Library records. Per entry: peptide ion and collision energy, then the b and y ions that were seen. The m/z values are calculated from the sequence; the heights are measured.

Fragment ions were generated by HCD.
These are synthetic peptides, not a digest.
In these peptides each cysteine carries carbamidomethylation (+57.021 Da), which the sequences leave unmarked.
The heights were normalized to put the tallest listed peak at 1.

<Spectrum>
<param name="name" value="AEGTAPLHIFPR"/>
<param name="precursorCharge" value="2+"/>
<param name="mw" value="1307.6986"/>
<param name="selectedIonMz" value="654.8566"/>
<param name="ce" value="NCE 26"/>
<peak_mz>175.119 201.087 258.108 272.172 359.156 391.737 419.240 430.193 440.264 475.782 526.306 527.246 532.324 554.817 619.338 640.330 669.383 777.389 782.467 879.520 890.473 950.557 1037.542 1051.605 1108.626</peak_mz>
<relInt>0.04 0.14 0.05 0.12 0.09 0.01 0.23 0.12 0.40 0.18 0.07 0.01 0.13 0.51 0.15 0.06 0.16 0.09 0.05 1.00 0.12 0.19 0.07 0.03 0.21</relInt>
<ion>"y1" "b2" "b3" "y2" "b4" "y6^2+" "y3" "b5" "y7^2+" "y8^2+" "y9^2+" "b6" "y4" "y10^2+" "y11^2+" "b7" "y5" "b8" "y6" "y7" "b9" "y8" "b10" "y9" "y10"</ion>
</Spectrum>

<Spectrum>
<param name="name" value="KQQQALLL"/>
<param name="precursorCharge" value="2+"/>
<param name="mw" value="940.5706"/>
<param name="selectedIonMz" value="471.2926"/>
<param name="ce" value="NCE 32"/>
<peak_mz>132.102 245.186 257.143 292.661 349.203 385.219 513.278 584.315 697.399 810.483</peak_mz>
<relInt>0.48 0.50 0.16 0.28 0.02 0.07 0.29 0.81 1.00 0.22</relInt>
<ion>"y1" "y2" "b4^2+" "b5^2+" "b6^2+" "b3" "b4" "b5" "b6" "b7"</ion>
</Spectrum>

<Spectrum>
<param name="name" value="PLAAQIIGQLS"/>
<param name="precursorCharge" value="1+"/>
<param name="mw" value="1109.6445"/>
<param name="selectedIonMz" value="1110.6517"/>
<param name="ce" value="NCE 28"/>
<peak_mz>211.144 219.134 282.181 347.193 353.218 404.214 481.277 517.298 594.361 630.382 707.445 758.441 764.466 829.478 892.525 900.515 1005.609</peak_mz>
<relInt>0.04 0.01 0.13 0.01 0.16 0.01 0.62 0.04 1.00 0.05 0.50 0.03 0.13 0.01 0.38 0.01 0.30</relInt>
<ion>"b2" "y2" "b3" "y3" "b4" "y4" "b5" "y5" "b6" "y6" "b7" "y7" "b8" "y8" "b9" "y9" "b10"</ion>
</Spectrum>

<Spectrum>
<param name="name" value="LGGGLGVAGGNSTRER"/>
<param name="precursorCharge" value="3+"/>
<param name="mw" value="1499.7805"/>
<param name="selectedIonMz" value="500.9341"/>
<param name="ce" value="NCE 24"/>
<peak_mz>171.113 175.119 228.134 285.156 398.240 438.718 455.261 474.236 523.771 552.281 554.330 608.823 625.367 637.334 665.845 694.355</peak_mz>
<relInt>0.10 0.01 0.03 0.08 0.06 0.05 0.01 0.18 0.09 0.72 0.01 0.10 0.01 0.10 0.54 1.00</relInt>
<ion>"b2" "y1" "b3" "b4" "b5" "y8^2+" "b6" "y9^2+" "y10^2+" "y11^2+" "b7" "y12^2+" "b8" "y13^2+" "y14^2+" "y15^2+"</ion>
</Spectrum>

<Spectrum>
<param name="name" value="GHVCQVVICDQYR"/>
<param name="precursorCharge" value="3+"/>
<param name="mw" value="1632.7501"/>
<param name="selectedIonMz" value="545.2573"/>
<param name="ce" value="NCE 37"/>
<peak_mz>175.119 195.088 291.626 294.156 338.182 341.160 371.153 454.187 466.241 581.268 582.245 681.314 741.298 780.382 854.383 953.451 1052.519</peak_mz>
<relInt>0.27 0.19 0.10 0.27 0.08 0.05 0.02 0.16 0.43 0.32 0.68 0.60 0.94 0.17 1.00 0.28 0.02</relInt>
<ion>"y1" "b2" "b5^2+" "b3" "y2" "b6^2+" "y5^2+" "b4" "y3" "y4" "b5" "b6" "y5" "b7" "y6" "y7" "y8"</ion>
</Spectrum>

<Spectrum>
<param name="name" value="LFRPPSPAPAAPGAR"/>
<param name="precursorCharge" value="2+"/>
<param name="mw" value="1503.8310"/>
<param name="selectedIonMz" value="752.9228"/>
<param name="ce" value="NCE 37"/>
<peak_mz>175.119 261.160 320.182 400.230 404.227 417.261 433.748 471.267 544.796 622.847 639.357 698.398 807.447 866.488 894.479 991.532 1034.578 1088.585 1105.615 1259.690</peak_mz>
<relInt>0.25 0.10 0.06 0.16 0.05 0.48 0.04 0.04 0.44 0.07 0.17 0.04 0.25 0.13 0.11 0.24 0.06 1.00 0.20 0.05</relInt>
<ion>"y1" "b2" "y7^2+" "y4" "y9^2+" "b3" "b8^2+" "y5" "y12^2+" "y13^2+" "y7" "b6" "y9" "b8" "y10" "y11" "b10" "y12" "b11" "b13"</ion>
</Spectrum>

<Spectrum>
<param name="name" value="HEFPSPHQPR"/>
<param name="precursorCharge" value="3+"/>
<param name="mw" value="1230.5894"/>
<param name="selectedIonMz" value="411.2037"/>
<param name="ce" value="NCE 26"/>
<peak_mz>175.119 267.109 269.148 272.172 299.635 317.675 361.191 400.230 409.717 414.177 416.690 480.720 483.251 537.289 547.773 598.262 634.342 695.315 721.374 818.427</peak_mz>
<relInt>0.13 0.44 0.17 0.50 0.06 1.00 0.12 0.68 0.72 0.65 0.25 0.13 0.49 0.64 0.18 0.46 0.53 0.11 0.14 0.18</relInt>
<ion>"y1" "b2" "y4^2+" "y2" "b5^2+" "y5^2+" "y6^2+" "y3" "y7^2+" "b3" "b7^2+" "b8^2+" "y8^2+" "y4" "y9^2+" "b5" "y5" "b6" "y6" "y7"</ion>
</Spectrum>

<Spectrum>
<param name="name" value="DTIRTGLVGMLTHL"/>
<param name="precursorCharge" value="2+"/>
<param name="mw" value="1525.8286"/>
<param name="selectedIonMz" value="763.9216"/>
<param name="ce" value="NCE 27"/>
<peak_mz>132.102 269.161 370.208 579.321 614.333 629.845 671.354 698.374 706.408 757.420 856.489 913.510 1044.551 1157.635 1258.682</peak_mz>
<relInt>0.32 1.00 0.57 0.10 0.18 0.15 0.21 0.92 0.49 0.23 0.14 0.15 0.25 0.36 0.60</relInt>
<ion>"y1" "y2" "y3" "b11^2+" "y5" "b12^2+" "y6" "b13^2+" "y13^2+" "b7" "b8" "b9" "b10" "b11" "b12"</ion>
</Spectrum>

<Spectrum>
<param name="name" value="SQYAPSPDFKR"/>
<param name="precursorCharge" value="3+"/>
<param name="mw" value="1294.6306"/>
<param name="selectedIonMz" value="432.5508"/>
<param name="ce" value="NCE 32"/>
<peak_mz>175.119 216.098 225.645 283.158 303.214 331.685 375.201 379.161 423.727 450.198 450.282 459.246 565.309 662.362 749.394 846.447 917.484</peak_mz>
<relInt>0.15 0.47 0.10 0.02 0.05 0.48 0.17 0.08 0.45 0.02 0.27 0.11 0.17 1.00 0.37 0.48 0.03</relInt>
<ion>"y1" "b2" "y3^2+" "y4^2+" "y2" "y5^2+" "y6^2+" "b3" "y7^2+" "b4" "y3" "y8^2+" "y4" "y5" "y6" "y7" "y8"</ion>
</Spectrum>

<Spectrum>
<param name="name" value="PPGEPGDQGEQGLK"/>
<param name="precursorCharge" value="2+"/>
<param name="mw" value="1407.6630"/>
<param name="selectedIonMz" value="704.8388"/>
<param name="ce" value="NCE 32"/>
<peak_mz>147.113 195.113 252.134 260.197 317.218 381.177 445.277 514.754 535.251 631.341 650.278 656.312 759.400 778.337 835.358 874.427 931.448 964.401 1028.501 1092.459 1149.481 1214.565 1262.565 1311.618</peak_mz>
<relInt>0.29 0.04 0.07 0.07 0.26 0.73 0.16 0.35 0.04 0.08 0.30 0.85 0.24 0.07 0.10 0.07 0.06 0.13 1.00 0.08 0.16 0.20 0.11 0.17</relInt>
<ion>"y1" "b2" "b3" "y2" "y3" "b4" "y4" "y10^2+" "b6" "y6" "b7" "y13^2+" "y7" "b8" "b9" "y8" "y9" "b10" "y10" "b11" "b12" "y12" "b13" "y13"</ion>
</Spectrum>

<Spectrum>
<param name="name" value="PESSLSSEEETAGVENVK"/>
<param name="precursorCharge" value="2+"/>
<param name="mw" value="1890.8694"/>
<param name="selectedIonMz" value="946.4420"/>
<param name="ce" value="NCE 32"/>
<peak_mz>147.113 227.103 246.181 314.135 360.224 401.167 489.267 514.251 588.335 601.283 645.357 716.394 817.441 1075.527 1204.569 1291.601 1304.549 1378.633 1491.717 1578.749 1665.781</peak_mz>
<relInt>0.22 1.00 0.15 0.74 0.30 0.42 0.51 0.17 0.13 0.15 0.62 0.36 0.39 0.35 0.27 0.54 0.07 0.88 0.16 0.15 0.29</relInt>
<ion>"y1" "b2" "y2" "b3" "y3" "b4" "y4" "b5" "y5" "b6" "y6" "y7" "y8" "y10" "y11" "y12" "b13" "y13" "y14" "y15" "y16"</ion>
</Spectrum>